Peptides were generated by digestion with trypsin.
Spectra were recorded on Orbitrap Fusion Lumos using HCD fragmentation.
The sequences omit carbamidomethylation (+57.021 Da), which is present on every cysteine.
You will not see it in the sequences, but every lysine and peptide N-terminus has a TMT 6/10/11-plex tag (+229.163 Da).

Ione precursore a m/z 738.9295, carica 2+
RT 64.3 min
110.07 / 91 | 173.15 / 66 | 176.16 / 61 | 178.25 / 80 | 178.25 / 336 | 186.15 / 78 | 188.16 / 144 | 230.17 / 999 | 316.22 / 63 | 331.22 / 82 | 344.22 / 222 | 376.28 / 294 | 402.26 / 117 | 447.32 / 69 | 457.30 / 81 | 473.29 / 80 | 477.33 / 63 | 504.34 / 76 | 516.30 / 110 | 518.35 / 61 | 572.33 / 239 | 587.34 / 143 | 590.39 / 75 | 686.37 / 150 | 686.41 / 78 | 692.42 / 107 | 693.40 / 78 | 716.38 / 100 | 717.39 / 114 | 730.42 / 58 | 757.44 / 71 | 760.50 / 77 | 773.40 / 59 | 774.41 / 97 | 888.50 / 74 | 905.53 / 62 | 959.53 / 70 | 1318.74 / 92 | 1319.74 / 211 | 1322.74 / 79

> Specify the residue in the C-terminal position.
Lysine, written K.

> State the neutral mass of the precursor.
The expression (m/z − 1.00728) × 2 evaluates to 1475.844 Da.

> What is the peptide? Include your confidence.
{"NLDNVSTQK": 0.99}

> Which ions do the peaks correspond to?
y1 = 376.28 | y2 = 504.34 | y4 = 692.42 | y6 = 905.53 | b1 = 344.22 | b2 = 457.30 | b3 = 572.33 | b4 = 686.37 | y6-17 = 888.50 | a1 = 316.22 | p-17(2+) = 730.42 | whole tag = 230.17

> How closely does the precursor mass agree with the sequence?
The error is +6.4 ppm, given a calculated m/z of 738.9248.

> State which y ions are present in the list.
y1, y2, y4 and y6.

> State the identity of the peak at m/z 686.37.
The ion at m/z 686.37 is b4, corresponding to the first 4 residues (NLDN), charge 1+.

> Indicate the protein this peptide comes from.
Ig domain protein (Dhaf_4481, B8FWI4), residues 365 to 373.